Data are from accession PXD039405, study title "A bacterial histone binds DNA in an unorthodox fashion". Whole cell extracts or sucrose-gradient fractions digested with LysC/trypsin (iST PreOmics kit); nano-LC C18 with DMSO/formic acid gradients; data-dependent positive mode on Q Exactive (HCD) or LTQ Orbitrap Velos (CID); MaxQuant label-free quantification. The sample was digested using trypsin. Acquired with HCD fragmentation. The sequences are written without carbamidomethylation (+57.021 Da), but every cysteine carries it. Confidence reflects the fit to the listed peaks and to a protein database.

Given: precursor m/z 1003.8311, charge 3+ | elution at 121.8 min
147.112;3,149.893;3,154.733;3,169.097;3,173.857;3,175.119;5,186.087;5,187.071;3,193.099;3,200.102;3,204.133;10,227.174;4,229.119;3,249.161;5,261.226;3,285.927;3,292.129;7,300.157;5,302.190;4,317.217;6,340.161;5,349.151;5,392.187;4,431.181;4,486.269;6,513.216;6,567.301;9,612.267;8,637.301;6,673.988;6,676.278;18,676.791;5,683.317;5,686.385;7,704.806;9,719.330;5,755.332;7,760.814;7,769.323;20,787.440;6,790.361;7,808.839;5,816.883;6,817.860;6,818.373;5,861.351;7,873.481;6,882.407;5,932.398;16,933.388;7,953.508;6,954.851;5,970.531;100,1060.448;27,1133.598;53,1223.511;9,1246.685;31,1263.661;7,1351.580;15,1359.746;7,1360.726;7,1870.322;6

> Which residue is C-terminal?
K = lysine.

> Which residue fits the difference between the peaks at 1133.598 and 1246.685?
The peaks are 113.087 apart, matching leucine or isoleucine (L/I) with residue mass 113.084.

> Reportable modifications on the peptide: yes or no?
Yes, the peptide has oxidation on M1.

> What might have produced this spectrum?
M(+15.99)HDLYANAQYQGEILLYPNQSNILGK, 99%

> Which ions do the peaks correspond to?
147.112  y1
186.087  internal-AN
187.071  internal-GE
200.102  internal-AQ
204.133  y2
227.174  internal-IL
229.119  internal-DL
292.129  internal-QY
300.157  internal-GEI
317.217  y3
340.161  internal-PNQ
349.151  internal-YAN
431.181  b7(2+)
513.216  b4
567.301  y10(2+)
612.267  b10(2+)
676.278  b5
683.317  b6-64
704.806  b12(2+)
760.814  b13-17(2+)
769.323  b13(2+)
861.351  b7
873.481  y8
882.407  b15(2+)
932.398  b8
953.508  y9-17
970.531  y9
1060.448  b9
1133.598  y10
1223.511  b10
1246.685  y11
1351.580  b11
1359.746  y12

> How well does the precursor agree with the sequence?
The expected m/z is 1003.8307, making the error +0.4 ppm.

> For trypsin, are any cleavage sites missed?
The peptide contains none.

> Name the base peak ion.
m/z 970.531 is assigned as y9, that is, the last 9 residues (PNQSNILGK), charge 1+.

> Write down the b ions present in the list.
b4, b5, b7, b8, b9, b10, b11, b12, b13 and b15.